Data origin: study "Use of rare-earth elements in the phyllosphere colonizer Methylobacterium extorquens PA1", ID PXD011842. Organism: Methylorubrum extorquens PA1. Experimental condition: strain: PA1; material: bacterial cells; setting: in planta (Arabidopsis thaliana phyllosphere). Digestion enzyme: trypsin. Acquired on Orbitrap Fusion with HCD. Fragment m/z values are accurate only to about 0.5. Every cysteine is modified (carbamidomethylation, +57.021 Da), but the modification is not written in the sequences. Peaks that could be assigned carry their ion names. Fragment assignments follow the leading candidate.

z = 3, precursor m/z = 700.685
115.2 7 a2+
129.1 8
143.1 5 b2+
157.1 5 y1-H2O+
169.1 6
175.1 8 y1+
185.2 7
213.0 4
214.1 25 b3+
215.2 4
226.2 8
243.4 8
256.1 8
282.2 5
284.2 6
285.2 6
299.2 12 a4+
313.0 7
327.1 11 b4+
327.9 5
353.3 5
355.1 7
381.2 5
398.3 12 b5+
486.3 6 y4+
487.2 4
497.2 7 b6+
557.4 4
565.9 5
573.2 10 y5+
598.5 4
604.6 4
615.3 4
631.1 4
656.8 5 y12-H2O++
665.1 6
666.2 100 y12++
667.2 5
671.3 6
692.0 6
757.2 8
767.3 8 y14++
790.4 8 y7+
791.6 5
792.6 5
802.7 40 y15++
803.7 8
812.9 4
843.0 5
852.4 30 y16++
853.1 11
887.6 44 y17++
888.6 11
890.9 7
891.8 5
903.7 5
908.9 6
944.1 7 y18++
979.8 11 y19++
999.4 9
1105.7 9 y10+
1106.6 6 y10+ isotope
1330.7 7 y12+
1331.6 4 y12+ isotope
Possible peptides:
1. AAALAVASDPKSDLGCSPVDR, probability 0.99
Modifications: only the fixed ones
Monoisotopic mass: 2099.0317 Da
Intensity explained: 62%